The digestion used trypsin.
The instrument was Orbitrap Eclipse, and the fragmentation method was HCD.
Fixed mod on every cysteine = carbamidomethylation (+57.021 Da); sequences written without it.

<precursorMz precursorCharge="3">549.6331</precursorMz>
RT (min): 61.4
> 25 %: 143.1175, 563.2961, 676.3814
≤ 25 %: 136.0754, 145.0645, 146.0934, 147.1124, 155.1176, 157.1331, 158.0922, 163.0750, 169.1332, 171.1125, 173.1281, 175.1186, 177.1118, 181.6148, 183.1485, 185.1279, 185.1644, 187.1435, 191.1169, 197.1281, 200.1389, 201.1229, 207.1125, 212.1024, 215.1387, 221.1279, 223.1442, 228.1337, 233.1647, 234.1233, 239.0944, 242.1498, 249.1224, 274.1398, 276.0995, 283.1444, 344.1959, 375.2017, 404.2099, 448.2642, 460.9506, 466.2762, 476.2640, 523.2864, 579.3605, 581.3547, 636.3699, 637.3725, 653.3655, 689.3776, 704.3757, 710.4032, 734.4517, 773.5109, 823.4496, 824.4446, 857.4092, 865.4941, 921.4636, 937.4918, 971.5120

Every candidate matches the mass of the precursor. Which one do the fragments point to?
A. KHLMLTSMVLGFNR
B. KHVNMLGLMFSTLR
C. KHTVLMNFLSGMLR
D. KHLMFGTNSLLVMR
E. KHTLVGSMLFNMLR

Answer: C
Match counts for b and y ions: 1 for A, 1 for B, 11 for C, 1 for D and 2 for E.

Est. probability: 0.99
Peaks accounted for: 158.0922 -> y1-NH3+; 173.1281 -> internal TV-CO; 175.1186 -> y1+; 201.1229 -> internal TV; 276.0995 -> internal SGM; 375.2017 -> internal NFL; 404.2099 -> b7-NH3++; 448.2642 -> b4-H2O+; 466.2762 -> b4+; 476.2640 -> y4+; 563.2961 -> y5+; 579.3605 -> b5+; 676.3814 -> y6+; 710.4032 -> b6+; 823.4496 -> y7+; 824.4446 -> b7+; 937.4918 -> y8+; 971.5120 -> b8+